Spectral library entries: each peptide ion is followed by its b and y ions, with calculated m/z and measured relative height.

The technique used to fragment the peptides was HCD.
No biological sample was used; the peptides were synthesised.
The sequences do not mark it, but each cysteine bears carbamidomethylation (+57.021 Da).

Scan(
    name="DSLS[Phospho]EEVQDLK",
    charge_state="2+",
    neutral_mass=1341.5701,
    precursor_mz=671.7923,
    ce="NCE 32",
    peaks=[(147.113, 999, "y1"), (203.066, 420, "b2"), (260.197, 899, "y2"), (316.150, 70, "b3"), (375.224, 549, "y3"), (503.282, 519, "y4"), (514.221, 190, "y8 2+"), (602.351, 519, "y5"), (614.279, 90, "y10 2+"), (731.393, 609, "y6"), (860.436, 320, "y7")]
)

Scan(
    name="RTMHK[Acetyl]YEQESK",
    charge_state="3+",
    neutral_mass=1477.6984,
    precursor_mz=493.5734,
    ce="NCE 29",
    peaks=[(147.113, 360, "y1"), (234.145, 759, "y2"), (258.156, 30, "b2"), (263.631, 330, "b4 2+"), (348.684, 949, "b5 2+"), (363.187, 90, "y3"), (389.197, 480, "b3"), (392.180, 20, "y6 2+"), (430.216, 350, "b6 2+"), (477.232, 290, "y7 2+"), (491.246, 180, "y4"), (494.737, 609, "b7 2+"), (526.255, 929, "b4"), (545.762, 80, "y8 2+"), (558.766, 789, "b8 2+"), (620.289, 450, "y5"), (623.288, 739, "b9 2+"), (666.804, 150, "b10 2+"), (696.361, 250, "b5"), (783.352, 999, "y6"), (859.424, 110, "b6"), (953.457, 360, "y7"), (988.467, 190, "b7"), (1116.526, 30, "b8")]
)

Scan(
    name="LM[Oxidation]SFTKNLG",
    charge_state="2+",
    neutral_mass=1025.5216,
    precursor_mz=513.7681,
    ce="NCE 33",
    peaks=[(189.123, 320, "y2"), (216.134, 30, "y4 2+"), (261.127, 999, "b2"), (303.166, 120, "y3"), (348.159, 240, "b3"), (362.689, 50, "b6 2+"), (419.710, 150, "b7 2+"), (431.261, 450, "y4"), (495.227, 50, "b4"), (532.309, 519, "y5"), (596.275, 100, "b5"), (679.377, 260, "y6"), (724.370, 190, "b6"), (766.409, 739, "y7"), (838.413, 430, "b7"), (913.445, 240, "y8")]
)

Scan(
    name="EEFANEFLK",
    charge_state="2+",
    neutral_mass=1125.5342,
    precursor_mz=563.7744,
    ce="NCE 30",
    peaks=[(147.113, 310, "y1"), (259.092, 310, "b2"), (260.197, 180, "y2"), (406.161, 30, "b3"), (407.265, 200, "y3"), (434.732, 190, "y7 2+"), (536.308, 220, "y4"), (650.351, 769, "y5"), (721.388, 999, "y6"), (868.456, 859, "y7"), (997.499, 50, "y8")]
)

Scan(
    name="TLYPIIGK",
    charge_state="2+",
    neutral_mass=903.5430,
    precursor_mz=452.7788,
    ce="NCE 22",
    peaks=[(204.134, 30, "y2"), (215.139, 619, "b2"), (264.181, 10, "y5 2+"), (317.218, 40, "y3"), (345.713, 150, "y6 2+"), (378.202, 80, "b3"), (402.255, 20, "y7 2+"), (430.302, 10, "y4"), (527.355, 450, "y5"), (690.419, 999, "y6"), (803.503, 30, "y7")]
)

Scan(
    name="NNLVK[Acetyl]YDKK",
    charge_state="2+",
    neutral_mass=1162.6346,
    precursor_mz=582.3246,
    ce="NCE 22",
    peaks=[(147.113, 210, "y1"), (229.093, 599, "b2"), (275.208, 999, "y2"), (342.177, 769, "b3"), (441.246, 270, "b4"), (525.303, 400, "y8 2+"), (553.298, 240, "y4"), (611.351, 90, "b5"), (723.404, 539, "y5"), (822.472, 799, "y6"), (889.441, 549, "b7"), (935.556, 589, "y7"), (1017.536, 90, "b8")]
)

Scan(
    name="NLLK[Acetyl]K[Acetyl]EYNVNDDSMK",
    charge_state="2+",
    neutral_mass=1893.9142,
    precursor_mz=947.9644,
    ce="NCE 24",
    peaks=[(147.113, 60, "y1"), (228.134, 270, "b2"), (341.218, 440, "b3"), (365.185, 60, "y3"), (511.324, 420, "b4"), (681.429, 230, "b5"), (709.282, 320, "y6"), (777.859, 490, "y12 2+"), (808.351, 180, "y7"), (810.472, 220, "b6"), (834.401, 500, "y13 2+"), (890.943, 60, "y14 2+"), (922.393, 410, "y8"), (973.535, 70, "b7"), (1085.457, 579, "y9"), (1186.647, 80, "b9"), (1214.499, 949, "y10"), (1384.605, 999, "y11"), (1554.710, 410, "y12"), (1667.795, 70, "y13")]
)

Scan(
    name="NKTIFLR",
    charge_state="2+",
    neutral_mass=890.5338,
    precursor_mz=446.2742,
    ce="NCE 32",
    peaks=[(175.119, 120, "y1"), (243.145, 120, "b2"), (288.203, 30, "y2"), (344.193, 40, "b3"), (389.253, 70, "y6 2+"), (435.271, 170, "y3"), (548.355, 400, "y4"), (649.403, 999, "y5"), (777.498, 30, "y6")]
)

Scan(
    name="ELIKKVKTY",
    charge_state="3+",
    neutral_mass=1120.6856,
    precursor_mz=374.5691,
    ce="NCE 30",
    peaks=[(182.081, 689, "y1"), (243.134, 60, "b2"), (255.650, 50, "y4 2+"), (283.129, 270, "y2"), (319.697, 80, "y5 2+"), (356.218, 50, "b3"), (383.745, 699, "y6 2+"), (411.224, 370, "y3"), (420.289, 170, "b7 2+"), (440.287, 519, "y7 2+"), (470.813, 999, "b8 2+"), (496.829, 120, "y8 2+"), (510.292, 260, "y4"), (638.387, 490, "y5"), (766.482, 220, "y6")]
)

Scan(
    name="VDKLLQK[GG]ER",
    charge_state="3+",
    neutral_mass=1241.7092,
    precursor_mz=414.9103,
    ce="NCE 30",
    peaks=[(175.119, 150, "y1"), (215.103, 60, "b2"), (304.162, 210, "y2"), (343.198, 30, "b3"), (394.225, 30, "y5 2+"), (450.767, 20, "y6 2+"), (456.282, 100, "b4"), (514.814, 340, "y7 2+"), (534.806, 30, "b8 2+"), (546.299, 490, "y3"), (569.366, 50, "b5"), (572.328, 999, "y8 2+"), (674.358, 470, "y4"), (697.424, 10, "b6"), (787.442, 629, "y5"), (900.526, 440, "y6")]
)